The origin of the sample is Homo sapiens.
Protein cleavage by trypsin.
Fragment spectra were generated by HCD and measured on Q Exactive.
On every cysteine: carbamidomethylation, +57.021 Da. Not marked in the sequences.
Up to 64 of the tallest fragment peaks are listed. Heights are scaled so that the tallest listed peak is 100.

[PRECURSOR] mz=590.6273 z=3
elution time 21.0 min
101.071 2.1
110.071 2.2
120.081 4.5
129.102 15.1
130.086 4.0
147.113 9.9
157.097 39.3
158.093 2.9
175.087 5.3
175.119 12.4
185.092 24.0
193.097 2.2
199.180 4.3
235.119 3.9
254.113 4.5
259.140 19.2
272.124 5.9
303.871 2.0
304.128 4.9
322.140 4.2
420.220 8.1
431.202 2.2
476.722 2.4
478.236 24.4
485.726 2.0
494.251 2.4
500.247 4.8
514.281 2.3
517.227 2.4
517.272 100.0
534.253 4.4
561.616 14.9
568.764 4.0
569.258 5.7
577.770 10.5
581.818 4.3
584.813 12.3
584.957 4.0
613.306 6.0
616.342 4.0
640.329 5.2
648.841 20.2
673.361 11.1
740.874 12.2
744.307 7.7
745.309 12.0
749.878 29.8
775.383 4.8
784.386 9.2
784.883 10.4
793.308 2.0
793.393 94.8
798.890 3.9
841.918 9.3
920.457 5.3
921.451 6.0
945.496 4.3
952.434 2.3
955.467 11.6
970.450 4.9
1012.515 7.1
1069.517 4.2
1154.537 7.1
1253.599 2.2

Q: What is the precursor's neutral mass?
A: Take the m/z, subtract 1.00728, multiply what remains by 3, and you get 1768.860 Da.

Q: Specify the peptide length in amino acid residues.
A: 16 residues long.

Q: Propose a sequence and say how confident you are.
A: SPSW(ox)QRPNQGVPSTGR 90%

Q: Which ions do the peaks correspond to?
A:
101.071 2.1 [imm. Q]
110.071 2.2 [n/a]
120.081 4.5 [n/a]
129.102 15.1 [n/a]
130.086 4.0 [n/a]
147.113 9.9 [n/a]
157.097 39.3 [a2]
158.093 2.9 [y1-NH3]
175.087 5.3 [n/a]
175.119 12.4 [y1]
185.092 24.0 [b2]
193.097 2.2 [n/a]
199.180 4.3 [n/a]
235.119 3.9 [n/a]
254.113 4.5 [b3-H2O]
259.140 19.2 [y5++]
272.124 5.9 [b3]
303.871 2.0 [n/a]
304.128 4.9 [n/a]
322.140 4.2 [n/a]
420.220 8.1 [y4]
431.202 2.2 [n/a]
476.722 2.4 [n/a]
478.236 24.4 [n/a]
485.726 2.0 [n/a]
494.251 2.4 [n/a]
500.247 4.8 [y5-NH3]
514.281 2.3 [n/a]
517.227 2.4 [n/a]
517.272 100.0 [y5]
534.253 4.4 [n/a]
561.616 14.9 [y15+++]
568.764 4.0 [b10-H2O++]
569.258 5.7 [b10-NH3++]
577.770 10.5 [b10++]
581.818 4.3 [n/a]
584.813 12.3 [y11++]
584.957 4.0 [precursor-NH3+++]
613.306 6.0 [n/a]
616.342 4.0 [y6]
640.329 5.2 [y12-NH3++]
648.841 20.2 [y12++]
673.361 11.1 [y7]
740.874 12.2 [y13-H2O++]
744.307 7.7 [n/a]
745.309 12.0 [n/a]
749.878 29.8 [y13++]
775.383 4.8 [n/a]
784.386 9.2 [y8-NH3]
784.883 10.4 [y14-NH3++]
793.308 2.0 [n/a]
793.393 94.8 [y14++]
798.890 3.9 [n/a]
841.918 9.3 [y15++]
920.457 5.3 [n/a]
921.451 6.0 [n/a]
945.496 4.3 [n/a]
952.434 2.3 [b8-NH3]
955.467 11.6 [n/a]
970.450 4.9 [n/a]
1012.515 7.1 [y10]
1069.517 4.2 [n/a]
1154.537 7.1 [b10]
1253.599 2.2 [b11]